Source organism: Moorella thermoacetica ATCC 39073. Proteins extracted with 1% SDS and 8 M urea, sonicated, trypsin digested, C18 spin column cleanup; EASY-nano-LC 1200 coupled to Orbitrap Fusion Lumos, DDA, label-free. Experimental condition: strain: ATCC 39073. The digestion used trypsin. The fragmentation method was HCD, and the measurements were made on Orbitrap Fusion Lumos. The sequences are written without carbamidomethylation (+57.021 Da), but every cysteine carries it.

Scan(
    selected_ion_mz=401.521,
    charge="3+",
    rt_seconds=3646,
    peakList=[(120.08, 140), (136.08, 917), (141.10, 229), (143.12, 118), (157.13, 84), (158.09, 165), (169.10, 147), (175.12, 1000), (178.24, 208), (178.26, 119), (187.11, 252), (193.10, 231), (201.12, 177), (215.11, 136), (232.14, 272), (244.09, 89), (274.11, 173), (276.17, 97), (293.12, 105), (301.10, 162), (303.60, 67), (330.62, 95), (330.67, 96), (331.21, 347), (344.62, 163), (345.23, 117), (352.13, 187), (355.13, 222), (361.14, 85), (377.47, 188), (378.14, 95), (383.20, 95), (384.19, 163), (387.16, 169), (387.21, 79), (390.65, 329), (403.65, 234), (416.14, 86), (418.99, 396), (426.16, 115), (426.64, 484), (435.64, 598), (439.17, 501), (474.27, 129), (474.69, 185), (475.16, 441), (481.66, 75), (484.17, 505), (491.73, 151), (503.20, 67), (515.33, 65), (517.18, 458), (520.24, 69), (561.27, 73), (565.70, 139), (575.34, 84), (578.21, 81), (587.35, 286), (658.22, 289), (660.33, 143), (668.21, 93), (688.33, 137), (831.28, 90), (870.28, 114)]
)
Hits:
  GYNIDSLAVGR + a calcium ion in place of two protons (+37.947 Da) (site open): 0.90
Identified fragments:
| m/z | ion |
|---|---|
| 136.08 | Y immonium |
| 158.09 | y1-NH3 |
| 175.12 | y1 |
| 193.10 | a2 |
| 215.11 | y2-NH3 |
| 232.14 | y2 |
| 331.21 | y3 |
| 491.73 | y9^2+ |
| 515.33 | y5 |